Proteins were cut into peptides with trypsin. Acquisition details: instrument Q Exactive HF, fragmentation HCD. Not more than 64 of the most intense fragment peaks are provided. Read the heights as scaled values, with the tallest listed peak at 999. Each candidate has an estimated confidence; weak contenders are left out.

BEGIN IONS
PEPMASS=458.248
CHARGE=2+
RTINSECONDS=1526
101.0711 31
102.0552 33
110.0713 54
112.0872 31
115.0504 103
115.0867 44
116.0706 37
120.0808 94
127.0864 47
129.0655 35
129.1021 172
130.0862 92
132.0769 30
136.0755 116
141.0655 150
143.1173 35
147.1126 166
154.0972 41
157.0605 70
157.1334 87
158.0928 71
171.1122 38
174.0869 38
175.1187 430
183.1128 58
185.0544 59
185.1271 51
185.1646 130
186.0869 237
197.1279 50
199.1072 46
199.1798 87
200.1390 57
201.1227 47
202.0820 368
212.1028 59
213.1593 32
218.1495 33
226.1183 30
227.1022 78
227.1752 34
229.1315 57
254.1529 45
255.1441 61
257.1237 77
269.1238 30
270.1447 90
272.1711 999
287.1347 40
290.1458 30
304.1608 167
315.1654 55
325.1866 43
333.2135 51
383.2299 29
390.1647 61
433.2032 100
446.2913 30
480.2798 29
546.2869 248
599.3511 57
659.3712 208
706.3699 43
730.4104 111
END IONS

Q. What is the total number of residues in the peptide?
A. Its length is 9 residues.

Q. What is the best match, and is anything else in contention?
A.
#1 GGAALLEER (99%)

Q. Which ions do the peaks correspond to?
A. Imm-E = 102.0552; Imm-R-NH3 = 112.0872; b2 = 115.0504; a3 = 158.0928; y1 = 175.1187; b3 = 186.0869; b4 = 257.1237; y2-NH3 = 287.1347; y2 = 304.1608; y3 = 433.2032; y4 = 546.2869; y5 = 659.3712; y6 = 730.4104

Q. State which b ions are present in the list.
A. b2, b3 and b4.

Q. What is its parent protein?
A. Sm protein B (PTTT1_LOCUS53492, A0A8J9TGD6), residues 54 to 62.

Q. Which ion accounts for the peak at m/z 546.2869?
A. Assignment for m/z 546.2869: y4, i.e. the last 4 residues (LEER), charge 1+.